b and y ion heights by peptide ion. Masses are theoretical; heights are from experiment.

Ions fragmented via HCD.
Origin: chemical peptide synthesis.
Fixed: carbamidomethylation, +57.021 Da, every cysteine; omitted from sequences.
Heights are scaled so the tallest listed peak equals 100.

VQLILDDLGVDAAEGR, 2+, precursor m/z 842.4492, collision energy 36
175.119 <6> y1, 228.134 <100> b2, 232.140 <17> y2, 341.218 <50> b3, 361.183 <3> y3, 432.220 <5> y4,
454.302 <4> b4, 503.257 <49> y5, 567.386 <1> b5, 618.284 <10> y6, 682.413 <1> b6, 717.353 <4> y7,
774.374 <26> y8, 797.440 <1> b7, 887.458 <33> y9, 1002.485 <22> y10, 1117.512 <25> y11, 1230.596 <36> y12,
1343.680 <15> y13, 1456.764 <13> y14

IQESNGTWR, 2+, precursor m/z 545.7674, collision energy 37
175.119 <20> y1, 242.150 <23> b2, 260.137 <1> y4(2+), 317.159 <1> y5(2+), 361.198 <10> y2, 371.193 <2> b3,
462.246 <5> y3, 519.267 <18> y4, 633.310 <12> y5, 720.342 <50> y6, 849.385 <100> y7, 977.444 <21> y8

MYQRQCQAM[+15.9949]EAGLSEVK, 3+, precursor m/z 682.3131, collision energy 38
147.113 <83> y1, 246.181 <100> y2, 295.111 <25> b2, 354.168 <4> b5(2+), 375.224 <15> y3, 423.170 <8> b3,
434.184 <11> b6(2+), 462.256 <66> y4, 498.213 <10> b7(2+), 533.732 <8> b8(2+), 575.340 <14> y5, 579.271 <41> b4,
632.361 <72> y6, 703.398 <63> y7, 707.329 <27> b5, 811.885 <3> y14(2+), 832.441 <40> y8, 867.360 <30> b6,
875.914 <4> y15(2+), 957.446 <6> y16(2+), 979.477 <10> y9, 995.419 <29> b7, 1050.514 <3> y10, 1066.456 <20> b8

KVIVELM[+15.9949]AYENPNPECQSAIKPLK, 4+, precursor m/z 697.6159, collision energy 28
147.113 <7> y1, 228.171 <3> b2, 341.255 <9> b3, 341.729 <3> b6(2+), 357.250 <20> y3, 415.246 <31> b7(2+),
440.323 <11> b4, 450.765 <12> b8(2+), 485.345 <7> y4, 494.598 <30> y13(3+), 532.296 <3> b9(2+), 532.612 <5> y14(3+),
569.366 <19> b5, 596.818 <7> b10(2+), 635.845 <64> y11(2+), 682.450 <29> b6, 692.866 <15> y12(2+), 741.393 <100> y13(2+),
756.498 <4> y7, 759.387 <3> b13(2+), 798.414 <37> y14(2+), 816.403 <5> y21(3+), 829.485 <17> b7, 862.935 <26> y15(2+),
900.522 <39> b8, 944.467 <14> y16(2+), 979.986 <19> y17(2+), 1063.586 <8> b9, 1192.628 <5> b10, 1270.682 <11> y11,
1306.671 <11> b11

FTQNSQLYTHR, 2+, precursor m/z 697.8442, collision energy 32
175.119 <40> y1, 249.123 <19> b2, 312.178 <27> y2, 377.182 <6> b3, 413.226 <57> y3, 452.735 <4> y7(2+),
491.225 <6> b4, 509.757 <6> y8(2+), 573.786 <13> y9(2+), 576.289 <76> y4, 578.257 <6> b5, 624.310 <29> y10(2+),
689.373 <59> y5, 706.315 <2> b6, 817.432 <44> y6, 904.464 <68> y7, 1018.506 <100> y8, 1146.565 <48> y9,
1220.569 <1> b10, 1247.613 <6> y10

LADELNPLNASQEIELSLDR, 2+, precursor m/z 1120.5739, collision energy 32
175.119 <21> y1, 185.128 <7> b2, 290.146 <8> y2, 300.155 <25> b3, 403.230 <10> y3, 429.198 <47> b4,
490.262 <36> y4, 542.282 <15> b5, 603.346 <26> y5, 656.325 <18> b6, 687.847 <1> y12(2+), 732.389 <29> y6,
744.389 <1> y13(2+), 753.378 <6> b7, 792.915 <15> y14(2+), 845.473 <16> y7, 849.936 <2> y15(2+), 866.462 <3> b8,
974.515 <13> y8, 980.505 <2> b9, 1051.542 <4> b10, 1102.574 <12> y9, 1138.574 <1> b11, 1189.606 <40> y10,
1260.643 <37> y11, 1374.686 <35> y12, 1395.675 <1> b13, 1487.770 <10> y13, 1584.823 <100> y14, 1698.866 <21> y15,
1811.950 <2> y16

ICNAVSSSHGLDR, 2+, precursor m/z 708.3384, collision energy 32
175.119 <13> y1, 274.122 <32> b2, 290.146 <3> y2, 388.165 <15> b3, 403.230 <2> y3, 429.707 <2> y8(2+),
459.202 <24> b4, 460.251 <12> y4, 479.241 <2> y9(2+), 514.760 <3> y10(2+), 558.270 <3> b5, 571.781 <10> y11(2+),
597.310 <10> y5, 645.302 <1> b6, 651.796 <28> y12(2+), 684.342 <12> y6, 771.374 <21> y7, 858.406 <100> y8,
956.425 <1> b9, 957.475 <49> y9, 1013.447 <1> b10, 1028.512 <23> y10, 1126.531 <1> b11, 1142.555 <49> y11,
1241.558 <2> b12, 1302.586 <5> y12

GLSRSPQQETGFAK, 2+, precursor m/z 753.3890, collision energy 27
147.113 <63> y1, 171.113 <4> b2, 218.150 <97> y2, 365.218 <21> y3, 414.246 <22> b4, 422.240 <56> y4,
492.249 <10> b9(2+), 501.278 <37> b5, 523.287 <85> y5, 571.283 <41> b11(2+), 644.818 <48> b12(2+), 652.330 <24> y6,
668.336 <34> y12(2+), 680.336 <57> b13(2+), 726.389 <43> b7, 780.389 <20> y7, 854.448 <42> b8, 983.490 <100> b9,
1005.500 <41> y9, 1084.538 <50> b10, 1092.532 <28> y10, 1141.560 <59> b11, 1288.628 <85> b12, 1359.665 <79> b13

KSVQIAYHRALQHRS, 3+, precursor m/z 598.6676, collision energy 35
106.050 <1> y1, 216.134 <4> b2, 262.151 <1> y2, 315.203 <3> b3, 399.210 <1> y3, 434.249 <2> y7(2+),
443.261 <1> b4, 502.778 <5> y8(2+), 584.310 <6> y9(2+), 619.829 <23> y10(2+), 676.371 <29> y11(2+), 711.390 <3> y6,
740.400 <40> y12(2+), 789.934 <50> y13(2+), 790.446 <35> b7, 833.450 <100> y14(2+)

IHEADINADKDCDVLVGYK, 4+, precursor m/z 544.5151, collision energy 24
147.113 <8> y1, 226.119 <1> b4(2+), 233.637 <11> y4(2+), 251.150 <15> b2, 283.632 <4> b5(2+), 290.179 <16> y5(2+),
310.176 <7> y2, 339.713 <3> y6(2+), 340.174 <4> b6(2+), 367.198 <56> y3, 380.193 <7> b3, 397.196 <15> b7(2+),
432.714 <6> b8(2+), 451.230 <5> b4, 461.559 <1> y12(3+), 466.266 <99> y4, 477.242 <1> y8(2+), 490.228 <1> b9(2+),
499.573 <7> y13(3+), 499.881 <3> b13(3+), 532.903 <1> b14(3+), 534.755 <1> y9(2+), 537.268 <3> y14(3+), 566.257 <100> b5,
579.350 <99> y5, 598.803 <10> y10(2+), 611.789 <4> b11(2+), 656.316 <45> y11(2+), 678.419 <11> y6, 679.341 <43> b6,
687.990 <1> y18(3+), 691.835 <82> y12(2+), 748.856 <71> y13(2+), 749.317 <82> b13(2+), 793.384 <13> b7, 793.445 <2> y7,
798.852 <51> b14(2+), 805.398 <1> y14(2+), 855.394 <9> b15(2+), 864.421 <3> b8, 953.476 <2> y8, 979.448 <2> b9,
1068.503 <4> y9, 1107.543 <1> b10, 1222.570 <1> b11